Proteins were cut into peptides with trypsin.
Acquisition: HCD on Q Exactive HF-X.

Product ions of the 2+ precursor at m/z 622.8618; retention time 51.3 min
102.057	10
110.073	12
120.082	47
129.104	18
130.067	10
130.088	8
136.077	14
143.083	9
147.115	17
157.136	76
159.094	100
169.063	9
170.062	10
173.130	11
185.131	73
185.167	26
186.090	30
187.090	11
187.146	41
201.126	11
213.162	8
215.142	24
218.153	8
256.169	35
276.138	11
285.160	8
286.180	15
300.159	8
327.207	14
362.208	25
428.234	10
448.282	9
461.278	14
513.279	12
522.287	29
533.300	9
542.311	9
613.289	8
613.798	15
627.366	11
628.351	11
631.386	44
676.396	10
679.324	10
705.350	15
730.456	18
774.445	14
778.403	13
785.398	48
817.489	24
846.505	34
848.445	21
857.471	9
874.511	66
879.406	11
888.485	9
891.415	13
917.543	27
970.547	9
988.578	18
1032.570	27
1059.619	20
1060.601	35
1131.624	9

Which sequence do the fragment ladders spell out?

Precursor neutral mass is 1243.709 Da (m/z 622.8618, charge state 2+).

The y-ion series, read from the C-terminus, with a start of 19.018 (water plus a proton):
y1 147.115: +128.097 = K
y3 362.208: +215.093 = possibly N + T, or Q + S (order not shown)
y4 461.278: +99.070 = V
y6 631.386: +170.108 = possibly A + V, or G + L/I (order not shown)
y7 730.456: +99.070 = V
y8 817.489: +87.033 = S
y9 874.511: +57.022 = G
y10 1060.601: +186.090 = W
y11 1131.624: +71.023 = A
From the end of the y ladder to the whole peptide (MH+): 113.09 = L/I

In the b series, reading runs from the N-terminus and begins at a proton (1.007):
b2 185.131: +184.124 = possibly A + L/I (order not shown)
b4 428.234: +243.103 = possibly D + K, or D + Q, or E + N, or G + W (order not shown)

The steps fix LAWGSV{170.108}V{215.093}K, where a mass stands for residues that they leave open. Any L could be I.

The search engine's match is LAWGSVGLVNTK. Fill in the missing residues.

Gap 170.108 -> GL (170.106)
Gap 215.093 -> NT (215.091)
The whole peptide comes to 1243.692 Da, against 1243.709 measured.

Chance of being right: 0.99
Identified fragments:
| m/z | ion |
|---|---|
| 129.104 | y1-H2O |
| 130.088 | y1-NH3 |
| 147.115 | y1 |
| 157.136 | a2 |
| 159.094 | Imm-W |
| 185.131 | b2 |
| 327.207 | internal LVN |
| 362.208 | y3 |
| 428.234 | b4 |
| 461.278 | y4 |
| 522.287 | y10-NH3++ |
| 631.386 | y6 |
| 730.456 | y7 |
| 817.489 | y8 |
| 874.511 | y9 |
| 1060.601 | y10 |
| 1131.624 | y11 |